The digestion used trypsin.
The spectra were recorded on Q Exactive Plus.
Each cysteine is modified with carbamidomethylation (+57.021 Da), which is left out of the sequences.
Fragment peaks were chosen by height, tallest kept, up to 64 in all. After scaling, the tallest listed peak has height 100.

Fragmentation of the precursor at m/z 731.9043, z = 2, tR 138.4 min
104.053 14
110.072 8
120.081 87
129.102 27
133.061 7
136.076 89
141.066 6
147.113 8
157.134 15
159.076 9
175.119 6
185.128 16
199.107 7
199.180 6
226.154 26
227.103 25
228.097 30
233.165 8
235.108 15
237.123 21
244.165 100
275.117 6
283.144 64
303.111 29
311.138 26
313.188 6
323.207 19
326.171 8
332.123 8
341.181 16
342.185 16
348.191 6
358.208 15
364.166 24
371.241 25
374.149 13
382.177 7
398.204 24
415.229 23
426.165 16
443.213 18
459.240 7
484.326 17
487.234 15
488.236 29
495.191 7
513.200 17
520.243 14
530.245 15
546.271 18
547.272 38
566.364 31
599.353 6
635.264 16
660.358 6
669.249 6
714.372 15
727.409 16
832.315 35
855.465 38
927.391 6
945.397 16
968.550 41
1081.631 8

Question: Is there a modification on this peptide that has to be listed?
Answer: No, there is none to report.

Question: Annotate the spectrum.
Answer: 120.08 -> immonium F; 968.55 -> y8; 855.47 -> y7; 371.24 -> y3; 364.17 -> b3-H2O; 484.33 -> y4; 727.41 -> y6; 235.11 -> b2; 1081.63 -> y9; 326.17 -> internal-DIP; 382.18 -> b3; 348.19 -> internal-SFI; 175.12 -> y1; 599.35 -> y5

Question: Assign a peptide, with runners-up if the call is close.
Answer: FSFIIQQDIPVR
ID confidence: 0.99

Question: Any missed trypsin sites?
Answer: No.

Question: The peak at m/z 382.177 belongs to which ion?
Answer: The peak at m/z 382.177 comes from b3, that is, the first 3 residues (FSF), charge 1+.